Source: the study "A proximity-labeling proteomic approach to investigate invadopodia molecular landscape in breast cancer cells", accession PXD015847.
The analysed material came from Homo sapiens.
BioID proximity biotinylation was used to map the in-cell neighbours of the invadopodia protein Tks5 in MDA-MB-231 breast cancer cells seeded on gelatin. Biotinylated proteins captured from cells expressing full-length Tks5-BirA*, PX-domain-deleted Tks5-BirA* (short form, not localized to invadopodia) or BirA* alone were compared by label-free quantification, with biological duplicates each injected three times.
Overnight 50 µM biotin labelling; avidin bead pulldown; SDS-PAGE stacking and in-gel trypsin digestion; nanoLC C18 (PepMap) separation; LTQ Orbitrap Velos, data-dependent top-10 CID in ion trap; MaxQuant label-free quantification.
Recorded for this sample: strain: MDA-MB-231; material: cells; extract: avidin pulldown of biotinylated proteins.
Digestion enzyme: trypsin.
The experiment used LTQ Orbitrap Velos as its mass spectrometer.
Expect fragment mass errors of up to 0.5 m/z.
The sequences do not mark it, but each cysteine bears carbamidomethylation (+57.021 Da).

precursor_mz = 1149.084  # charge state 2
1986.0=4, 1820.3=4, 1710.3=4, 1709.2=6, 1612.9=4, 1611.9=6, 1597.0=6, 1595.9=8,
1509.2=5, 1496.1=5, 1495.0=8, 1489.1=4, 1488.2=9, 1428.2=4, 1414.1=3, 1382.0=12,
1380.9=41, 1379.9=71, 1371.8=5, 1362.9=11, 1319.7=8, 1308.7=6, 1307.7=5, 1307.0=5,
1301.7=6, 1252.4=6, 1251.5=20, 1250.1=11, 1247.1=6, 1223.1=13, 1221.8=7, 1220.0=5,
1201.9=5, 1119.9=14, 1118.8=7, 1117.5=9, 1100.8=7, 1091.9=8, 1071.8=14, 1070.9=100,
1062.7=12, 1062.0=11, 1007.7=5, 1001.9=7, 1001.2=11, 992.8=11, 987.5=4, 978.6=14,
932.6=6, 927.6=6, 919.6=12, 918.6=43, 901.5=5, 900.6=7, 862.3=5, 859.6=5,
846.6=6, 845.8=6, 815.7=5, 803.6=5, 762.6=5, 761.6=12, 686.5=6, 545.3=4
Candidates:
#1 (+42.01)-DRFQLTDCQIYEVLSVIR (prob. 0.85)
#2 anything else (prob. 0.15)
Modified residues: acetylation on the N-terminus
Formula: C101H161N27O32S
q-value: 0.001
Precursor neutral mass: 2296.153 Da
Order not fixed by the main ion series: F3-L5, C8-Q9, V13-R18
Labelled peaks: {"686.5": "y6", "803.6": "b6", "815.7": "y7", "900.6": "b7-H2O", "918.6": "b7", "919.6": "b7 iso1", "978.6": "y8", "992.8": "y16++", "1070.9": "y17++", "1091.9": "y9", "1201.9": "y10-H2O", "1301.7": "b10-H2O", "1319.7": "b10", "1362.9": "y11-NH3", "1379.9": "y11", "1380.9": "y11 iso1", "1495.0": "y12", "1496.1": "y12 iso1", "1595.9": "y13", "1597.0": "y13 iso1", "1611.9": "b12", "1612.9": "b12 iso1"}